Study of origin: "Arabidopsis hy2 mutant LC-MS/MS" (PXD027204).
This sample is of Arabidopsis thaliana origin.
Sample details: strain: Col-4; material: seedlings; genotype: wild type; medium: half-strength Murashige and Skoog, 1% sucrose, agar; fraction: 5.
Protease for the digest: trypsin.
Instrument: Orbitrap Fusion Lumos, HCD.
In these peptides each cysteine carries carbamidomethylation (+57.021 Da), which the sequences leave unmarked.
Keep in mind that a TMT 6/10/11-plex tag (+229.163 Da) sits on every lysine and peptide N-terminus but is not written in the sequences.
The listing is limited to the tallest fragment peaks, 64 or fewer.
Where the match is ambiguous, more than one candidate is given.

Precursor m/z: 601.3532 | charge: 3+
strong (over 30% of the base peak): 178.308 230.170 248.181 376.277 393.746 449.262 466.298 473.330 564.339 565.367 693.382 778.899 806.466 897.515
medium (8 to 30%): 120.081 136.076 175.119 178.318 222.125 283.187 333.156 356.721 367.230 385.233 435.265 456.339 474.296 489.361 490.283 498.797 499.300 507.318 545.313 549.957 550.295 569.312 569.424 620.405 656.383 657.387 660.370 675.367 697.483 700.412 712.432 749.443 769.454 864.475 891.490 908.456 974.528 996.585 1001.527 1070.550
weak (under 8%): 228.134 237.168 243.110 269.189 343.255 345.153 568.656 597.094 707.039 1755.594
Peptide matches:
- HVVFGQVIEGMK, 0.99
Modifications: only the fixed ones
Calculated monoisotopic mass: 1801.0326 Da
Explained intensity: 53%
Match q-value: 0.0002
Measured neutral mass: 1801.038 Da
Assignments:
376.277,y1
693.382,y4
564.339,y3
449.262,b6²⁺
565.367,b3
230.170,intact tag
897.515,b6
806.466,y5
466.298,b2
660.370,y10-NH3²⁺
996.585,b7
769.454,b5
499.300,b7²⁺ iso1
120.081,imm. F
367.230,b1
498.797,b7²⁺
712.432,b4
507.318,y2
333.156,FGQ internal
675.367,y4-H2O
356.721,b4²⁺
385.233,b5²⁺
283.187,b3²⁺
228.134,QV internal